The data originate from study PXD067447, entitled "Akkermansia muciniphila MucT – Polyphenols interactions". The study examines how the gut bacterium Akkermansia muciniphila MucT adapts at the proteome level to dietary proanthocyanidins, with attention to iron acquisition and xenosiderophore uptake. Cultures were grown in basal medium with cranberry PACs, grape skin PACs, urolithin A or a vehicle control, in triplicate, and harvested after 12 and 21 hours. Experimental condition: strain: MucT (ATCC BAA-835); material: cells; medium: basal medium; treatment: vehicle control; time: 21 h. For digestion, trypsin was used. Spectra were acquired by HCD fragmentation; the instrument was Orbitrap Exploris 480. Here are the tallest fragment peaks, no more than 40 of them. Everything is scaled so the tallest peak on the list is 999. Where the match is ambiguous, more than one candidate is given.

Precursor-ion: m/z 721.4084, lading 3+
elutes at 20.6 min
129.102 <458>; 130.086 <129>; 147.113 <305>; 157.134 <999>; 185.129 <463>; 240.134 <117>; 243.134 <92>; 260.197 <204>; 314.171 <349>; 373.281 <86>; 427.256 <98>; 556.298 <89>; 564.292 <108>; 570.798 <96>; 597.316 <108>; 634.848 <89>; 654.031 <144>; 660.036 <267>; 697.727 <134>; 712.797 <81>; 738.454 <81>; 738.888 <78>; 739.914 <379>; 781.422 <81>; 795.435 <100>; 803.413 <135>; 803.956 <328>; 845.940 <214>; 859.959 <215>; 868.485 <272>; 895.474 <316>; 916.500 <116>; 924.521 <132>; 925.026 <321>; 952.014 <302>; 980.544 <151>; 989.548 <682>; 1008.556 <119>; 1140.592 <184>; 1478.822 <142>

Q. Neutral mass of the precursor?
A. The expression (m/z − 1.00728) × 3 evaluates to 2161.203 Da.

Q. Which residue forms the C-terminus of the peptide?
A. K = lysine.

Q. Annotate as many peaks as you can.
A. 129.102 is y_1-18, 130.086 is y_1-17, 147.113 is y_1, 157.134 is a_2, 185.129 is b_2, 243.134 is int. IE, 260.197 is y_2, 314.171 is b_3, 373.281 is y_3, 427.256 is b_4, 556.298 is b_5, 570.798 is y_10^2, 634.848 is y_11^2, 660.036 is y_17^3, 697.727 is y_18^3, 738.454 is y_6, 739.914 is y_13^2, 781.422 is b_14^2, 803.956 is y_14^2, 845.940 is b_15^2, 868.485 is y_15^2, 895.474 is b_16^2, 924.521 is y_8, 925.026 is y_16^2, 952.014 is b_17^2, 980.544 is y_17-18^2, 989.548 is y_17^2, 1008.556 is b_18^2, 1140.592 is y_10, 1478.822 is y_13

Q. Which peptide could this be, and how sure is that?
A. AIELEKPIKSEGEHEVIIK
How sure: very strong